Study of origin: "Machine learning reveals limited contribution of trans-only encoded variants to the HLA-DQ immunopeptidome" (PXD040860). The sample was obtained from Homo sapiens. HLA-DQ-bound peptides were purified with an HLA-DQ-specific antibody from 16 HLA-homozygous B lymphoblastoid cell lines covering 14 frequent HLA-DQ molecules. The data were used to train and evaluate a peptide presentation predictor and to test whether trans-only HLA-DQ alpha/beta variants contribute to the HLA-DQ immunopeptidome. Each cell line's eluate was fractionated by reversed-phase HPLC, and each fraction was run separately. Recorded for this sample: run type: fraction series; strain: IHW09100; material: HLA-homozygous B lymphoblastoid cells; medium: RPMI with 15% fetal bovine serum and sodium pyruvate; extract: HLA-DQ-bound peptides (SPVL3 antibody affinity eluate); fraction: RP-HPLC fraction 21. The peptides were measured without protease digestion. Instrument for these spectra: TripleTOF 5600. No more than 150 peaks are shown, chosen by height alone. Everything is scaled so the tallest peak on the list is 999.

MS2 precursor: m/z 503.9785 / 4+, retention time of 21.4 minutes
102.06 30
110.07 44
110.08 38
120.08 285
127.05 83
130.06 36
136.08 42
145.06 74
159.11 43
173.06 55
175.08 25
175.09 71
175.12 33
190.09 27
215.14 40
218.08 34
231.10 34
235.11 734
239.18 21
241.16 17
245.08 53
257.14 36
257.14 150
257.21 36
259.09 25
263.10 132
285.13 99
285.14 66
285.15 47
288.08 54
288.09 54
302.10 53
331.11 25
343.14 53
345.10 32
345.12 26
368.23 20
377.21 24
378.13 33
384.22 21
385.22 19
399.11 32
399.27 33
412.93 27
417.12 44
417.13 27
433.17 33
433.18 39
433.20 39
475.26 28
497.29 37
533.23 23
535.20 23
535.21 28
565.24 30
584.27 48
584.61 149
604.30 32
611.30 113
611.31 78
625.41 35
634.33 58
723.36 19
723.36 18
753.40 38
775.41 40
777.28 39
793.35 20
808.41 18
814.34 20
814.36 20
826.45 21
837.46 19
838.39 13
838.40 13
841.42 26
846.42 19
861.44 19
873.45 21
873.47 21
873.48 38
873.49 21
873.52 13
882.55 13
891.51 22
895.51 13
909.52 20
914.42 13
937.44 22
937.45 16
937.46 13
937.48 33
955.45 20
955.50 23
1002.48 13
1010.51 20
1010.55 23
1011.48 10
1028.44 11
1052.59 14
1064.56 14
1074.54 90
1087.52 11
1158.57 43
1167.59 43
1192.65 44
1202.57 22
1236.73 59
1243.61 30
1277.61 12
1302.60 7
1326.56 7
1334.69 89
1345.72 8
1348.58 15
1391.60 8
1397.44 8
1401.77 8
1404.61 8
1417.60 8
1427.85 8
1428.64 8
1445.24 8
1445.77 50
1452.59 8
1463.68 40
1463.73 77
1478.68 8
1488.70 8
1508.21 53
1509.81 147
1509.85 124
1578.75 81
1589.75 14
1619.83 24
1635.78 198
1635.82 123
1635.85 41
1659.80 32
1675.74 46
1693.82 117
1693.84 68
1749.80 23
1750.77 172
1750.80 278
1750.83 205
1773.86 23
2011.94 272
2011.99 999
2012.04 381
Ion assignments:
- 102.06: y1-H2O
- 110.07: H immonium
- 120.08: F immonium
- 231.10: y2-H2O
- 235.11: a2
- 263.10: b2
- 288.09: internal DGD
- 302.10: internal GDE
- 377.21: y3
- 378.13: b3
- 417.13: b4-H2O
- 433.18: internal VDM(ox)A
- 497.29: internal IFHV
- 584.27: y15+++
- 611.30: y10++
- 723.36: y6
- 838.40: y7
- 873.47: y8-CH4SO
- 937.48: y8
- 1074.54: y9
- 1334.69: y11
- 1445.77: y12-H2O
- 1463.73: y12
- 1578.75: y13
- 1635.78: y14
- 1750.80: y15
Candidates, best first:
1) DFDGDEIFHVDM(ox)AKKET (confidence 99%)
Modified residues: oxidation on M12
Molecular formula: C87H129N21O32S
Calculated monoisotopic mass: 2011.8833 Da
Precursor mass error: +0.8 ppm
Matched intensity: 30%
Backbone bonds with an ion: 11 of 16
Taxon: Homo sapiens
Observed mass: 2011.885 Da
Order taken from the database: D1-F2, M12-K14, K15-T17